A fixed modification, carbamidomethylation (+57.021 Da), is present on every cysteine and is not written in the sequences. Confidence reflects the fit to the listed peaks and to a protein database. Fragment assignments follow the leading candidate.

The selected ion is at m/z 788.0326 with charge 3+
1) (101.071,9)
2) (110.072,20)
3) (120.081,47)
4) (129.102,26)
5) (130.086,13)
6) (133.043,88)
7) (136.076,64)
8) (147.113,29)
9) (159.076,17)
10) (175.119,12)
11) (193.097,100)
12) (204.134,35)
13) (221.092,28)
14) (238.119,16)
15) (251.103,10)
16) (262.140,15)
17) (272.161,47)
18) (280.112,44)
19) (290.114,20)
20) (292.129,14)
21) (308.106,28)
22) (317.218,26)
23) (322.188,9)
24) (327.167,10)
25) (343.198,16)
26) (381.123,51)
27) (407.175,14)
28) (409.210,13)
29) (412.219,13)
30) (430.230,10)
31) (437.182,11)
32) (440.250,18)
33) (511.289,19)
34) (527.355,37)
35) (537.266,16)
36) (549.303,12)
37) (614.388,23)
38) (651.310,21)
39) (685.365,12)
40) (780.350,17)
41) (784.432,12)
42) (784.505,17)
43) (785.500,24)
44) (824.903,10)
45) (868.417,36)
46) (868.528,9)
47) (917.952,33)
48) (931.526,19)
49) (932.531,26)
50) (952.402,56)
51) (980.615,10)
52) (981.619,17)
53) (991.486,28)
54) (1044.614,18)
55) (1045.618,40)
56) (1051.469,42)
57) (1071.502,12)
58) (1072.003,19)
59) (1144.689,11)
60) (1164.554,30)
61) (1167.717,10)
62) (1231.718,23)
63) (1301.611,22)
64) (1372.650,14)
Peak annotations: y1 +K 147.113; y2 +D 262.140; y3 +F 409.210; y4 +Q 537.266; y6 +QD 780.350; y8 +GD 952.402; y9 +V 1051.469; y10 +L 1164.554; y11 +H 1301.611; y11²⁺ 651.310; y12 +A 1372.650; y14²⁺ +YL 824.903; y15²⁺ +S 868.417; y16²⁺ +V 917.952; y17²⁺ +F 991.486; y18²⁺ +C 1071.502; b2 +GY 221.092; b3 +C 381.123; y1-H2O 129.102; y1-NH3 130.086; a2 193.097; int. SY 251.103; int. CF-CO 280.112; int. CF 308.106; int. LAH 322.188; int. CFV 407.175; imm. Q 101.071; imm. H 110.072; imm. F 120.081; imm. C(cam) 133.043; imm. Y 136.076; y18²⁺ 13C 1072.003
Best match: GYCFVSYLAHLVGDQDQFDK
Est. probability: 0.99
Other candidates: none found
Precursor mass error: +1.0 ppm
Intensity explained: 61%
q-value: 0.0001
From protein: Aminopeptidase B (Rnpep, Q8VCT3)
Organism: Mus musculus
Measured neutral mass: 2361.076 Da

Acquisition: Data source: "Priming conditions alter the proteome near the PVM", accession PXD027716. Sample from Mus musculus. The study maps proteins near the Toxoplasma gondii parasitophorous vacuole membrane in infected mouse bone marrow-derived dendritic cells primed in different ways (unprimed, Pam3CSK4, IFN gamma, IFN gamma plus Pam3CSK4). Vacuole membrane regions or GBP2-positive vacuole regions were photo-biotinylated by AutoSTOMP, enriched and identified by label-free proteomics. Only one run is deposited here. Proteins were subjected to digestion with trypsin. Tandem mass spectra were obtained on Q Exactive HF by means of HCD fragmentation.